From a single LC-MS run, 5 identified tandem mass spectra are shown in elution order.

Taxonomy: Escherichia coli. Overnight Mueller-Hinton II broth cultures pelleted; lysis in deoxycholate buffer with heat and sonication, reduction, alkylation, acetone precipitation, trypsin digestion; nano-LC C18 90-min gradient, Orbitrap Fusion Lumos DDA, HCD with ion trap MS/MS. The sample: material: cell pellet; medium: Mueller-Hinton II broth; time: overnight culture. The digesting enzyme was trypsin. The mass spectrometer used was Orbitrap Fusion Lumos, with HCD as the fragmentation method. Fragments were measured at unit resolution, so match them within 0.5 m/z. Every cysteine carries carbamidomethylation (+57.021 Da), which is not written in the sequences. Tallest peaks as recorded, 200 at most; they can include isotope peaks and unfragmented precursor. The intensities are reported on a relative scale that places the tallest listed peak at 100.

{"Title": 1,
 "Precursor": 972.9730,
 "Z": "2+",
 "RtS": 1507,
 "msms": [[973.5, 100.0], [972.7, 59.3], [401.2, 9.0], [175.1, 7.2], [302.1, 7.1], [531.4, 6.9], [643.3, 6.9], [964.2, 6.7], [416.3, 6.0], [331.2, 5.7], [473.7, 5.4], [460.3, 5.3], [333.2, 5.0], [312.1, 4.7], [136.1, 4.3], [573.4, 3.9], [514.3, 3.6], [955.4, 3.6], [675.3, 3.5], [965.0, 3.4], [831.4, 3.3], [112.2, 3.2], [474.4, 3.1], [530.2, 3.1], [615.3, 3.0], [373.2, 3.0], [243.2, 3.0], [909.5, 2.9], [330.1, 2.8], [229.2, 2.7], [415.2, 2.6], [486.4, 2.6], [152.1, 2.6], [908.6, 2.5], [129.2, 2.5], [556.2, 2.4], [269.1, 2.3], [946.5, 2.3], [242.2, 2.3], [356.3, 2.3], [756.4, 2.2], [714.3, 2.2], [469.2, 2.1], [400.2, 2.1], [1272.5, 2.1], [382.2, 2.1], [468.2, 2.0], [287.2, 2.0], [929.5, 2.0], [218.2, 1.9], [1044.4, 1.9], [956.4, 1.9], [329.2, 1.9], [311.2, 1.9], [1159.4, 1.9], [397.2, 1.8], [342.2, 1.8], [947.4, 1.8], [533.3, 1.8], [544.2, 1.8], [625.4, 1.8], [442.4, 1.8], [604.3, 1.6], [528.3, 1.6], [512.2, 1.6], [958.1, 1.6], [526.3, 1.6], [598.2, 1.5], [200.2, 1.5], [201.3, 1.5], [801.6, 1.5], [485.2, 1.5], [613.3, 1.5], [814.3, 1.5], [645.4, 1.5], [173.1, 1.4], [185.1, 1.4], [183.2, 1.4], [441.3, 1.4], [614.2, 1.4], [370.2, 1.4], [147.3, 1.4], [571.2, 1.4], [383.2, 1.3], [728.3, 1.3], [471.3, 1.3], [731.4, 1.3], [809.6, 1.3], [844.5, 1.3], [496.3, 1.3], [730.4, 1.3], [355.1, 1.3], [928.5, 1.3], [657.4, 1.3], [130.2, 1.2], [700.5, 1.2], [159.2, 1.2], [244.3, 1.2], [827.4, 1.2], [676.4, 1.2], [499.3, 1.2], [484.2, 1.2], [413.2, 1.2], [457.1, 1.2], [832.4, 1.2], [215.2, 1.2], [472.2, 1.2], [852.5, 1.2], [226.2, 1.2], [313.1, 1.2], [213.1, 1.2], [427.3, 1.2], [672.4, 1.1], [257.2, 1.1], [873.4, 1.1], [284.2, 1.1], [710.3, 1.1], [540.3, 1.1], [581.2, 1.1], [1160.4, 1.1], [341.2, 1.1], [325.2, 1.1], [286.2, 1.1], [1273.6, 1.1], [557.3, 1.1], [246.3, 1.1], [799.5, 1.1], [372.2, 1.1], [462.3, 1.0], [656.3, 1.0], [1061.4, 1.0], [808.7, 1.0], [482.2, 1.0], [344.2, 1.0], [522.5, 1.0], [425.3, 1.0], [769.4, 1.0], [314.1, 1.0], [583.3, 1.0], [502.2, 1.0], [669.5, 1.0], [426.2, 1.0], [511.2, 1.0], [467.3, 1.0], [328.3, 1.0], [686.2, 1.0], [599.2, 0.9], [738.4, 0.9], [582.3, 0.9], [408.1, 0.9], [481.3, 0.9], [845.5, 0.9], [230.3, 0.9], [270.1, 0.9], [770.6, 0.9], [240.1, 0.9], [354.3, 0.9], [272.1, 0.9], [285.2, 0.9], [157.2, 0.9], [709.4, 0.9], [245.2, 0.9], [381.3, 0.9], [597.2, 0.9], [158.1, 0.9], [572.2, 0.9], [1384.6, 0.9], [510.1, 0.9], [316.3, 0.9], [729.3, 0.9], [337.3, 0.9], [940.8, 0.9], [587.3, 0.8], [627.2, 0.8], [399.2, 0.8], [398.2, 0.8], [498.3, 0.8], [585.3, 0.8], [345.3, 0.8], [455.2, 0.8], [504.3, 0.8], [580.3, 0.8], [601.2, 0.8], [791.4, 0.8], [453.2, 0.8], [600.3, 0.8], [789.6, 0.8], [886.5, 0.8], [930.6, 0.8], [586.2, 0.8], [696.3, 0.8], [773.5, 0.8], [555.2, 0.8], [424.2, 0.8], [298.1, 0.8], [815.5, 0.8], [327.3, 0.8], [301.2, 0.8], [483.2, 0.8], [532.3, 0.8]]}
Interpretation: GAISAQQLDDDRAAAESAR
Confidence: 99%
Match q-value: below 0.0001; Measured neutral mass: 1943.931 Da
Marked peaks: y1 at 175.1; y2 at 246.3; y3 at 333.2; y4 at 462.3; y5 at 533.3; y6 at 604.3; y7 at 675.3; y8 at 831.4; y9 at 946.5; y9^2 at 473.7; y10 at 1061.4; y10^2 at 531.4; b2 at 129.2; b3 at 242.2; b4 at 329.2; b5 at 400.2; b6 at 528.3; b7 at 656.3; b8 at 769.4; b4-18 at 311.2; b5-18 at 382.2; b6-17 at 511.2; a4 at 301.2; a5 at 372.2; p-18^2 at 964.2; y7 M+1 at 676.4; y8 M+1 at 832.4

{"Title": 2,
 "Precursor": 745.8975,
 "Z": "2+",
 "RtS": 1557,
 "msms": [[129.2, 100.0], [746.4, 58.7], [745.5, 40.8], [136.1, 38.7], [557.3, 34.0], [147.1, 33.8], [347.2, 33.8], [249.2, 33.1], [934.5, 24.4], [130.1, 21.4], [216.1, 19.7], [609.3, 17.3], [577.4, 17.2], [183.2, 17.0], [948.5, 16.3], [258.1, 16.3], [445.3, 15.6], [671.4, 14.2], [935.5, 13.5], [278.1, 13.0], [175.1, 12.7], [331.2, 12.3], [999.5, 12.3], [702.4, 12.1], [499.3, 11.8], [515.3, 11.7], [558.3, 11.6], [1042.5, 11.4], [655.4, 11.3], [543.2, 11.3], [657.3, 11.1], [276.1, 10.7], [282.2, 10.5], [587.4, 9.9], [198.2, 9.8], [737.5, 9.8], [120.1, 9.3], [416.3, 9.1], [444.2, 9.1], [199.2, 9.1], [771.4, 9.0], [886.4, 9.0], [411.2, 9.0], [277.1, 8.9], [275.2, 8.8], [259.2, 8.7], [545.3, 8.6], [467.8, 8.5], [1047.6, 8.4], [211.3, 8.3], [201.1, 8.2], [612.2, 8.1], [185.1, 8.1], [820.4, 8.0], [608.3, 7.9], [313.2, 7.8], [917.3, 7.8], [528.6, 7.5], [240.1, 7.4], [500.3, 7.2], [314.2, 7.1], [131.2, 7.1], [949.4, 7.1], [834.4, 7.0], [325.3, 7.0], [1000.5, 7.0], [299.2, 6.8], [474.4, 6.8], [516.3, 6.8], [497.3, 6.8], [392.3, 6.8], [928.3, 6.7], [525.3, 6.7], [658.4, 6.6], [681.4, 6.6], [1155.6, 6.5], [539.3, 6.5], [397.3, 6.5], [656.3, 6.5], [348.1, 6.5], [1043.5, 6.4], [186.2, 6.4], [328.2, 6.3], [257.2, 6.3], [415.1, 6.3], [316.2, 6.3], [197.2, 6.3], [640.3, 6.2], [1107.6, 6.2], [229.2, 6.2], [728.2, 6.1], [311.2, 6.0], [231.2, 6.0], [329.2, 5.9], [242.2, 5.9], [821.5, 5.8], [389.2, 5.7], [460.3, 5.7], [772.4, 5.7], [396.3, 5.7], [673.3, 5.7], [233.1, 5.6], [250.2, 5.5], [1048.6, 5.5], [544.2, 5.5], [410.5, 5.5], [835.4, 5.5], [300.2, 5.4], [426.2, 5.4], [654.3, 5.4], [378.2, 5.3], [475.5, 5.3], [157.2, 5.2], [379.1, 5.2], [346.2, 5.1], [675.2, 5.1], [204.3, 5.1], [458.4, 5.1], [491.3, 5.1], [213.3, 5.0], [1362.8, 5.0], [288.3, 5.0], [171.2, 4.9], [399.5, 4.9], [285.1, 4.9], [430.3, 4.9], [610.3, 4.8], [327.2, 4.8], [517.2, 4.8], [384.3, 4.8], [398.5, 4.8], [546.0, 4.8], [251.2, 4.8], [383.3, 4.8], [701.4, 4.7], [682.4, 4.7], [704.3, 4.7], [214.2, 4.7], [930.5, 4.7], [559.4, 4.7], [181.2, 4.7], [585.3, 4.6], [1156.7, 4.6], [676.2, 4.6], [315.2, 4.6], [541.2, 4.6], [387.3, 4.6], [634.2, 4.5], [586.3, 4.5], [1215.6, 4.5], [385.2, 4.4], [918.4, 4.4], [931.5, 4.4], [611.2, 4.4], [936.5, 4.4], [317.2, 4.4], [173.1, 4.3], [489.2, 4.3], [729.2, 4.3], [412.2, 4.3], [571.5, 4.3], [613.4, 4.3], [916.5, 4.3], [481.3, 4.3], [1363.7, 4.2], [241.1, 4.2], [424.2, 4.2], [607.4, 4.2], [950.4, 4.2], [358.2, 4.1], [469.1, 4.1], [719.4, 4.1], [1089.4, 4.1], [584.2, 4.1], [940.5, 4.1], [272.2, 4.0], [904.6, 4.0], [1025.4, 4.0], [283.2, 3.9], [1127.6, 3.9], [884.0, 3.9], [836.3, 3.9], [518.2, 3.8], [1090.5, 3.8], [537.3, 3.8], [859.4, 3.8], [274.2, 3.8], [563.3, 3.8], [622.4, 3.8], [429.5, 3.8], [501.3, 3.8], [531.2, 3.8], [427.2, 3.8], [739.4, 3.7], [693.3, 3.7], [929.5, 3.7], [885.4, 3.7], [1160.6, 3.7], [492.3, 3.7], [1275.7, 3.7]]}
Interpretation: KSDLVNYNPIAEK
Confidence: 99%
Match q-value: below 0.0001; Measured neutral mass: 1489.780 Da
Marked peaks: y1 at 147.1; y2 at 276.1; y3 at 347.2; y4 at 460.3; y5 at 557.3; y6 at 671.4; y7 at 834.4; y8 at 948.5; y9 at 1047.6; y11 at 1275.7; b2 at 216.1; b3 at 331.2; b4 at 444.2; b5 at 543.2; b6 at 657.3; b7 at 820.4; b8 at 934.5; b8^2 at 467.8; b11 at 1215.6; y1-18 at 129.2; y2-18 at 258.1; y6-17 at 654.3; b2-18 at 198.2; b3-18 at 313.2; b5-18 at 525.3; b6-17 at 640.3; a4 at 416.3; a5 at 515.3; Imm-Y at 136.1; b5 M+1 at 544.2; y5 M+1 at 558.3; b8 M+1 at 935.5; y8 M+1 at 949.4; y9 M+1 at 1048.6

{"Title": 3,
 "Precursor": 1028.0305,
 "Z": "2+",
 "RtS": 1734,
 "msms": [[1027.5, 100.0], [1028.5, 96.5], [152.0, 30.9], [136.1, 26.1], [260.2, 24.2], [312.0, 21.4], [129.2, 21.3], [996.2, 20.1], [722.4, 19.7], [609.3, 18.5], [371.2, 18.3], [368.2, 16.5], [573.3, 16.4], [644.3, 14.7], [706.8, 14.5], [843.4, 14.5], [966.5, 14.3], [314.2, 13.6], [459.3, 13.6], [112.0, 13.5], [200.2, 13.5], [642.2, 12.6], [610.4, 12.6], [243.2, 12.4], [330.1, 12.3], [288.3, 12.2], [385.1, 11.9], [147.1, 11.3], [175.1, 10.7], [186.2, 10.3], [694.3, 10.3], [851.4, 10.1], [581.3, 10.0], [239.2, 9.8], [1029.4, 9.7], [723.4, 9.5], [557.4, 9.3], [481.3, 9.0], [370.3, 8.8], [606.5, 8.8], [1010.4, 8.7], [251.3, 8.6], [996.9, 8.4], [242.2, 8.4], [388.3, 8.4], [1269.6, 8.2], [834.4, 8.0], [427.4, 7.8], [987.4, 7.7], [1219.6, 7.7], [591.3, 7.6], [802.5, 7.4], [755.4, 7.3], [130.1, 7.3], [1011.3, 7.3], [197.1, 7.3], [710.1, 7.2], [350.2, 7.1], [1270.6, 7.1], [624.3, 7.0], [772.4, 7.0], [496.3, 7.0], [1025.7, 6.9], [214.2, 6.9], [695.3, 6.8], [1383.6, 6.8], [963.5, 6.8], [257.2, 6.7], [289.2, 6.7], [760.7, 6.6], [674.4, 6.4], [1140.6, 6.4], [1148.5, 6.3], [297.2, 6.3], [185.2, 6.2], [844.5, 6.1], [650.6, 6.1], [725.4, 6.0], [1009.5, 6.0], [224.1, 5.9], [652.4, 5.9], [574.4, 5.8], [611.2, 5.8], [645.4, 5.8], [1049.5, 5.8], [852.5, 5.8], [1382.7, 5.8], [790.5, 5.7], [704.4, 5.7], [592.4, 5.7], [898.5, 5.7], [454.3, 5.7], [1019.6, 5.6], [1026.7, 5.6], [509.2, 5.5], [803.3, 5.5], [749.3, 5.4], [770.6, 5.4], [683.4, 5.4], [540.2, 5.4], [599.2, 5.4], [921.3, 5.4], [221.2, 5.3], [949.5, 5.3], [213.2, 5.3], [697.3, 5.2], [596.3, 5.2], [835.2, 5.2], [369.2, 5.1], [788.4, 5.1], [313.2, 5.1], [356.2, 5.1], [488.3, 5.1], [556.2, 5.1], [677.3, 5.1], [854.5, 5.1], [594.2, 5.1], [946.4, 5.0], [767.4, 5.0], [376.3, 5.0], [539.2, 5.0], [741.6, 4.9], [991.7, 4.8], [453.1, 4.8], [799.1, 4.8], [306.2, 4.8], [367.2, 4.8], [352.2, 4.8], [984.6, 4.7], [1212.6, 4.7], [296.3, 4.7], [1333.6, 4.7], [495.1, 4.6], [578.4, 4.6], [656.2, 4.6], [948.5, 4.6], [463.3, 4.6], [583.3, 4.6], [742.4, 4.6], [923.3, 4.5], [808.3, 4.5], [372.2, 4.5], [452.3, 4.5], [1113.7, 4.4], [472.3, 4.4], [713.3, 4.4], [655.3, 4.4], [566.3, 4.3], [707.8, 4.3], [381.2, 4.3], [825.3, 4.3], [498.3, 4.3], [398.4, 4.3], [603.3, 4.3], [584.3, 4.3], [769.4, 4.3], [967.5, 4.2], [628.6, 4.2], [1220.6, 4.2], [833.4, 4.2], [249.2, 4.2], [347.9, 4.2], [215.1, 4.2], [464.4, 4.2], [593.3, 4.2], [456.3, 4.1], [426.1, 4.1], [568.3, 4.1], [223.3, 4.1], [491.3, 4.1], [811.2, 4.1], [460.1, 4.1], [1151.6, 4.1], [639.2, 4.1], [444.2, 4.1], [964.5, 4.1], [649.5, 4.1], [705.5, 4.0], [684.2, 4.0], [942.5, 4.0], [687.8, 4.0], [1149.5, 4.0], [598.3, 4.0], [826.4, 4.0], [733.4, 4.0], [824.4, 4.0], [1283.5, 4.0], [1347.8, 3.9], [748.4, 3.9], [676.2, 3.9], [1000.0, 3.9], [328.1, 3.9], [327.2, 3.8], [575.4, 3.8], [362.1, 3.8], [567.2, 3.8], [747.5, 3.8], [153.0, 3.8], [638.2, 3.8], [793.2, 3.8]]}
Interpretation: KIETHLEDM(ox)VAQANAQLK
Confidence: 99%
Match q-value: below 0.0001; Measured neutral mass: 2054.046 Da
Marked peaks: y1 at 147.1; y2 at 260.2; y3 at 388.3; y4 at 459.3; y5 at 573.3; y6 at 644.3; y7 at 772.4; y8 at 843.4; y9 at 942.5; y12 at 1333.6; b3 at 371.2; b4 at 472.3; b5 at 609.3; b6 at 722.4; b7 at 851.4; b8 at 966.5; b9^2 at 557.4; b10 at 1212.6; b11 at 1283.5; y7-17 at 755.4; b2-18 at 224.1; b4-18 at 454.3; b5-18 at 591.3; b6-18 at 704.4; b7-18 at 833.4; b7-17 at 834.4; b8-18 at 948.5; a2 at 214.2; a4 at 444.2; a5 at 581.3; b3 M+1 at 372.2; y4 M+1 at 460.1; y5 M+1 at 574.4; y6 M+1 at 645.4; b6 M+1 at 723.4; b7-17 M+1 at 835.2; y8 M+1 at 844.5; b7 M+1 at 852.5; b8 M+1 at 967.5

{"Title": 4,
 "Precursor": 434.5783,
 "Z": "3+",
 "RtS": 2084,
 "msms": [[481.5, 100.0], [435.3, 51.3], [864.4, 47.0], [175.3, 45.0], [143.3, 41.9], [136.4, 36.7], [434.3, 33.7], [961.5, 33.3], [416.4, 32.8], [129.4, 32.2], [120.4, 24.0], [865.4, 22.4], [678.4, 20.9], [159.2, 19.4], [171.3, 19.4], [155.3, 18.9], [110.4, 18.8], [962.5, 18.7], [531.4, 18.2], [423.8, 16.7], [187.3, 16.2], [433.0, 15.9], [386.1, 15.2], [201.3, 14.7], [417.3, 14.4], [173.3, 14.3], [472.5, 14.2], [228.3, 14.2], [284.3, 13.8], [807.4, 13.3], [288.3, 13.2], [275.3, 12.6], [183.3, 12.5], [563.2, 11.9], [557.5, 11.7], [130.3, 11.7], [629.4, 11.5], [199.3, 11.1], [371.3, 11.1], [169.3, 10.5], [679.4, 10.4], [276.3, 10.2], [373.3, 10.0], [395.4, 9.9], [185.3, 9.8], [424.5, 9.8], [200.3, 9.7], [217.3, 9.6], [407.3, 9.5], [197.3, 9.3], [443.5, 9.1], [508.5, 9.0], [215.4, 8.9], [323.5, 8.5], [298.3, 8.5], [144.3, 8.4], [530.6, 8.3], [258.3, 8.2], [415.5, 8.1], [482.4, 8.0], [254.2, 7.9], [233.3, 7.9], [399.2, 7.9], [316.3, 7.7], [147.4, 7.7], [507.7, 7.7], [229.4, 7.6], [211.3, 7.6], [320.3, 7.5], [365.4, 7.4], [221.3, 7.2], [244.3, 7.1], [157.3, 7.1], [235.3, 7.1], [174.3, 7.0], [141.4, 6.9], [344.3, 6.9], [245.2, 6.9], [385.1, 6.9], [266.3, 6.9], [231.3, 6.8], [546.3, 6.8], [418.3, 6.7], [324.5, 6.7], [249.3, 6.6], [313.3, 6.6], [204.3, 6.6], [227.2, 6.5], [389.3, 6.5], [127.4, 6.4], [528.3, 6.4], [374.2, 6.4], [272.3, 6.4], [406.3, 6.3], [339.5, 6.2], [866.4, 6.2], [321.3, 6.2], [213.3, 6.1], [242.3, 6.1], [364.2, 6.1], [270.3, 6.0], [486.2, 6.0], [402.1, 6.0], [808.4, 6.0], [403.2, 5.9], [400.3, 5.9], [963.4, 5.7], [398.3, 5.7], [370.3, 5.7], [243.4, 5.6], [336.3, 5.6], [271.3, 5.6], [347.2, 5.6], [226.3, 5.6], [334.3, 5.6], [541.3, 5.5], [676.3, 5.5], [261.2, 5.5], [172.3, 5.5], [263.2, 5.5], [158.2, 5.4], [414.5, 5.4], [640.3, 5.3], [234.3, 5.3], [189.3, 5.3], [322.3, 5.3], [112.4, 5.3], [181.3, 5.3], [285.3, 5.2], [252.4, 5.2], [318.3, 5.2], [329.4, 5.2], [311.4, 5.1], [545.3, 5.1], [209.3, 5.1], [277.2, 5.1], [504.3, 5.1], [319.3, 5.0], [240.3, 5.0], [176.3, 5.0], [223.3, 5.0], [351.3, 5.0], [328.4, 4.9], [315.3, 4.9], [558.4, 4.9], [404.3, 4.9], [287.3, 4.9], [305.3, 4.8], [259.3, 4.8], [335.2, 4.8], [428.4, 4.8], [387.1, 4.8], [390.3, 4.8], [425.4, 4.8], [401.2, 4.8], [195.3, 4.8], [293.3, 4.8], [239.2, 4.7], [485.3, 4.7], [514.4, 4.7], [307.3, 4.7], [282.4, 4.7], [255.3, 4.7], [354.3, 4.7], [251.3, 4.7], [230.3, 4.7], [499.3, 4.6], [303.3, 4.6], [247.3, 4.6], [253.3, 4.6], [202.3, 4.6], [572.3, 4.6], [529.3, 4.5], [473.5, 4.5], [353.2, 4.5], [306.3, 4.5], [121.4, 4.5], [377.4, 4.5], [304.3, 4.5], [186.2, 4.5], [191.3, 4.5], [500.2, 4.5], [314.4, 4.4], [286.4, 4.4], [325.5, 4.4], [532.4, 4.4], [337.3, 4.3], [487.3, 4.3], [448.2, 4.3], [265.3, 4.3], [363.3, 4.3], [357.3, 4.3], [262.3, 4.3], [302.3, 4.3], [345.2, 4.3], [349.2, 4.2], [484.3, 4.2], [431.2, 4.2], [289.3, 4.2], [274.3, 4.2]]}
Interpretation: VAGIPGEFDKLR
Confidence: 99%
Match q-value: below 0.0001; Measured neutral mass: 1300.713 Da
Marked peaks: y1 at 175.3; y2 at 288.3; y3 at 416.4; y4 at 531.4; y5 at 678.4; y7 at 864.4; y8 at 961.5; y8^2 at 481.5; b3 at 228.3; y4 M+1 at 532.4; y5 M+1 at 679.4; y7 M+1 at 865.4; y8 M+1 at 962.5

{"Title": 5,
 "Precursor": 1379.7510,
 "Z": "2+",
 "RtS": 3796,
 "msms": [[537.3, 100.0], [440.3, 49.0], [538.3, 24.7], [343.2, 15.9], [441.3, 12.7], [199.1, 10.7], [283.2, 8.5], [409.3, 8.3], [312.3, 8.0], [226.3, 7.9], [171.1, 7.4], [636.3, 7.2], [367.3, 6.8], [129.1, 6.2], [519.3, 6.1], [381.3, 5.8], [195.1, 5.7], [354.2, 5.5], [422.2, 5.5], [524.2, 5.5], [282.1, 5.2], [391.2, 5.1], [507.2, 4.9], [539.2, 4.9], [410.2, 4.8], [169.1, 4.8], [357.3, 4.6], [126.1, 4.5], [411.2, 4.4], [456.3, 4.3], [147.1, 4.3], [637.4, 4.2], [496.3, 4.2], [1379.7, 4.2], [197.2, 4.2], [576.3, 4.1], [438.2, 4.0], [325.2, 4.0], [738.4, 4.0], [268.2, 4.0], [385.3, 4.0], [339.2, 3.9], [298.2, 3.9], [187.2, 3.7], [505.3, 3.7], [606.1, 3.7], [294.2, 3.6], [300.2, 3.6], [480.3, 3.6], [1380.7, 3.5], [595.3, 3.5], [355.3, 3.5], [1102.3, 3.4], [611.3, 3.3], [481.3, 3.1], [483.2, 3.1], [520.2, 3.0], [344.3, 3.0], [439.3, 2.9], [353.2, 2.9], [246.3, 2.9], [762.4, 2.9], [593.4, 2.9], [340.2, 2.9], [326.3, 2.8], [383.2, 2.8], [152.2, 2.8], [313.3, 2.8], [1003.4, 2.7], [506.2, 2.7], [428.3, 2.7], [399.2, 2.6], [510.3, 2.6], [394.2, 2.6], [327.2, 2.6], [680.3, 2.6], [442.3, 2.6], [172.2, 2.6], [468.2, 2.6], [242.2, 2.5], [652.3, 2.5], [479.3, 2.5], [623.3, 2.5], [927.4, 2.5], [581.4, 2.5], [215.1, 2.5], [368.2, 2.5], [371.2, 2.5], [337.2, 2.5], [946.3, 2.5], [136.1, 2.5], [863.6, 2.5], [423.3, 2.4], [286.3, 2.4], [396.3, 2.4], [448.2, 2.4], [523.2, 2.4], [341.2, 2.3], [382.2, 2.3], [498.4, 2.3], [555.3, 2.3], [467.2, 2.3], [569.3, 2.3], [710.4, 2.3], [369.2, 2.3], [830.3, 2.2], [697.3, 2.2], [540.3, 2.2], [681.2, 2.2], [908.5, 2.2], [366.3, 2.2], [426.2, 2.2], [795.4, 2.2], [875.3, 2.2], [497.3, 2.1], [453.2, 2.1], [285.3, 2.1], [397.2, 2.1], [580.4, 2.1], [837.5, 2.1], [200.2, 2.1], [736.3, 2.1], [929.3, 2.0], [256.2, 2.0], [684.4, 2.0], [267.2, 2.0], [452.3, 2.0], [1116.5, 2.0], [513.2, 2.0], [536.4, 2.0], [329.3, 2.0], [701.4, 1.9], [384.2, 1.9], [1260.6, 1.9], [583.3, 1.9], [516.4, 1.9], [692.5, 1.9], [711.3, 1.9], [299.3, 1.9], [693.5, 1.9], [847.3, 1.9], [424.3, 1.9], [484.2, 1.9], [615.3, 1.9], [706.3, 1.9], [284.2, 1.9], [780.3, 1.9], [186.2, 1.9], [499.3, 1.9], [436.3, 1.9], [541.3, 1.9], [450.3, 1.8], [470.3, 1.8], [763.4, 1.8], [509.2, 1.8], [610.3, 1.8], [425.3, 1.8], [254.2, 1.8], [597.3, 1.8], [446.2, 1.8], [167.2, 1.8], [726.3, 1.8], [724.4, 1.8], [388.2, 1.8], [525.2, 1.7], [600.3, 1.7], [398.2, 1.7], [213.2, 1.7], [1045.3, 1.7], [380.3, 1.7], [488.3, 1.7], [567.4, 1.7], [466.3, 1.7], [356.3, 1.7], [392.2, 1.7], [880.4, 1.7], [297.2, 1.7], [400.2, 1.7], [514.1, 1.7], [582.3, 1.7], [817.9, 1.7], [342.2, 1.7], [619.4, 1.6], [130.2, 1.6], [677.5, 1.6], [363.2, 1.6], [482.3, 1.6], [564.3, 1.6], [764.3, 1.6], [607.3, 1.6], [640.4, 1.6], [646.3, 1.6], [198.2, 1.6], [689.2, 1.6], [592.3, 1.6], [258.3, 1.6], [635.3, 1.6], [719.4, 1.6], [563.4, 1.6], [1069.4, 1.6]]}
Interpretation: VVVSLGPQGALGVDSENCIQVVPPPVK
Confidence: 99%
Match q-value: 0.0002; Measured neutral mass: 2757.487 Da
Marked peaks: y1 at 147.1; y3 at 343.2; y4 at 440.3; y5 at 537.3; y6 at 636.3; y8 at 863.6; b2 at 199.1; b3 at 298.2; b4 at 385.3; b5 at 498.4; b6 at 555.3; b7 at 652.3; b9 at 837.5; b10 at 908.5; y3-18 at 325.2; y5-18 at 519.3; b4-18 at 367.3; b5-18 at 480.3; b8-18 at 762.4; a2 at 171.1; a4 at 357.3; y4 M+1 at 441.3; y5 M+1 at 538.3